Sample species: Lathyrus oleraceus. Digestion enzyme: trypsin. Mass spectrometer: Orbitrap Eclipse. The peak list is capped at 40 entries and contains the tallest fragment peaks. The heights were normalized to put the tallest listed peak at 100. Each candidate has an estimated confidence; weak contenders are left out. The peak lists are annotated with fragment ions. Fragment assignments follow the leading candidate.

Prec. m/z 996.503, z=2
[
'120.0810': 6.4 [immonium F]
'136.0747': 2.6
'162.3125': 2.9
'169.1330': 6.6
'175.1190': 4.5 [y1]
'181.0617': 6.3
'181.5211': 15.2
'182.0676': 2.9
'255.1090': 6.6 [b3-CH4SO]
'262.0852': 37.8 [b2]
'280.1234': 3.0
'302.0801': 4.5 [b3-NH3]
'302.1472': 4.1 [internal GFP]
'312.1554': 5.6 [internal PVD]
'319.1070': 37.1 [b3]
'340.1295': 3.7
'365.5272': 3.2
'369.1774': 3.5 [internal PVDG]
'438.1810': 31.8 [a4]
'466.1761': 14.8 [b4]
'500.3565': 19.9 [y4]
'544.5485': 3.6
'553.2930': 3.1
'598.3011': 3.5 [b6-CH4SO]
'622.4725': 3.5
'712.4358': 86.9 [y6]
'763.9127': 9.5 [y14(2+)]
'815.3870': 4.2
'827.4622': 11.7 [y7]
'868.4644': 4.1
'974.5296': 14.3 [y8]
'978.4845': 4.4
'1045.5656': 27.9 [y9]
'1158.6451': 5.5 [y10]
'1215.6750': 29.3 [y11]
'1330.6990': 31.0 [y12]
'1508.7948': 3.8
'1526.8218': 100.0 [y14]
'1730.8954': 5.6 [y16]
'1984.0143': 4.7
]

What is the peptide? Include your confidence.
1) NM[+15.9949]GFPVDGLAFDPDLVIR 0.99